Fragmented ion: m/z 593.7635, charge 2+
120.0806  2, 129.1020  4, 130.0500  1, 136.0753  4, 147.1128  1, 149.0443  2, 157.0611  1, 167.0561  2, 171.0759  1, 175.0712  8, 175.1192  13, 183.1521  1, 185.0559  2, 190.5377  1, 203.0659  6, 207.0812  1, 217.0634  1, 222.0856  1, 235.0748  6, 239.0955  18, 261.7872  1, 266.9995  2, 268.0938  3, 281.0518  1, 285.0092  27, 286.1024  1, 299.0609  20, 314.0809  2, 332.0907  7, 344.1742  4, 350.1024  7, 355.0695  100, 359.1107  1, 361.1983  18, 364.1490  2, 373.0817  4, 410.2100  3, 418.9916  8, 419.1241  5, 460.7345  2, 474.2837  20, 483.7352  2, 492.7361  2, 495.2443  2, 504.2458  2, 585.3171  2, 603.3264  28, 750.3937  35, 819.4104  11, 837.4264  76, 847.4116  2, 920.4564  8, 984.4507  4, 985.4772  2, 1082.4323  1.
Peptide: DSM[Oxidation]SFEIWR
Match probability: 0.99
Formula: C52H75N13O17S | Calculated mass: 1185.5125 Da | Share of listed intensity explained: 53% | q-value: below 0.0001 | Protein match: Protein croquemort-like (LOC113497455, A0A7E5VXG9) | Position in protein: 46-54 | Order taken from the database: D1-S2
Fragment matches: immonium F 120.0806; a2 175.0712; y1 175.1192; b2-H2O 185.0559; b2 203.0659; internal SM[Oxidation]-CO 207.0812; internal SM[Oxidation]-H2O 217.0634; internal SM[Oxidation] 235.0748; b3-CH4SO 286.1024; b3-H2O 332.0907; y2-NH3 344.1742; b3 350.1024; y2 361.1983; internal SFE 364.1490; y6-H2O++ 410.2100; b4-H2O 419.1241; y7-CH4SO++ 460.7345; y3 474.2837; y7++ 492.7361; y4-H2O 585.3171; y4 603.3264; y5 750.3937; y6-H2O 819.4104; y6 837.4264

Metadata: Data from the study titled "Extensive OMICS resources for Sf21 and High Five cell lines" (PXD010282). Organisms in this study: Spodoptera frugiperda and Trichoplusia ni. Sample conditions: strain: High Five; material: cells; extract: tryptic peptides, high pH reversed-phase prefractionated; method: MaxQuant Andromeda peak list, HCD FTMS. The protease used was trypsin. The software merged each recognised isotope cluster into one peak at charge 1.